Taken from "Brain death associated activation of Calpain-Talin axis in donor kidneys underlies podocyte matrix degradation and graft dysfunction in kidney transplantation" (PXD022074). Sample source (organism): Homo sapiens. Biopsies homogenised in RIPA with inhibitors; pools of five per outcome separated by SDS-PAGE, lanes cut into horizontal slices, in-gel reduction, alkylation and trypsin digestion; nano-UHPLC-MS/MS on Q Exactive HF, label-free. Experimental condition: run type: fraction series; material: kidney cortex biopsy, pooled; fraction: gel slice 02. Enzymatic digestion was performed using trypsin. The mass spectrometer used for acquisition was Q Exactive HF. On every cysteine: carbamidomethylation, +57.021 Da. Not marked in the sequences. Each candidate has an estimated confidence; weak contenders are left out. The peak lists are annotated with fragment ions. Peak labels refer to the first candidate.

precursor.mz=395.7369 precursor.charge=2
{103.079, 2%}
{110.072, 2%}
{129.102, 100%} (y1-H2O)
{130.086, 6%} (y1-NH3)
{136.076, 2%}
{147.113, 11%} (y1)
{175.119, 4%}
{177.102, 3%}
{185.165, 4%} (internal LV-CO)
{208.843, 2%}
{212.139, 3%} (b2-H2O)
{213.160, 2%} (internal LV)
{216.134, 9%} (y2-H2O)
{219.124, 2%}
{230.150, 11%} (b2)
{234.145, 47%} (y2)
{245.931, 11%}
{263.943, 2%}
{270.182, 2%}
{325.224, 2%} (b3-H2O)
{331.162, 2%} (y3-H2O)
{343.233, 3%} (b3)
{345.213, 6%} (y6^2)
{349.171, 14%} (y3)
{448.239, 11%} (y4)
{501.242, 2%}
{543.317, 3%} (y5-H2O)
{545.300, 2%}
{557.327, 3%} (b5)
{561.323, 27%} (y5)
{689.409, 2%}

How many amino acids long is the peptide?
Peptide length = 7 residues.

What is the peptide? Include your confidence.
1) TKLVDSK - 0.99

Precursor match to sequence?
Theory gives m/z 395.7371; the error is then -0.5 ppm.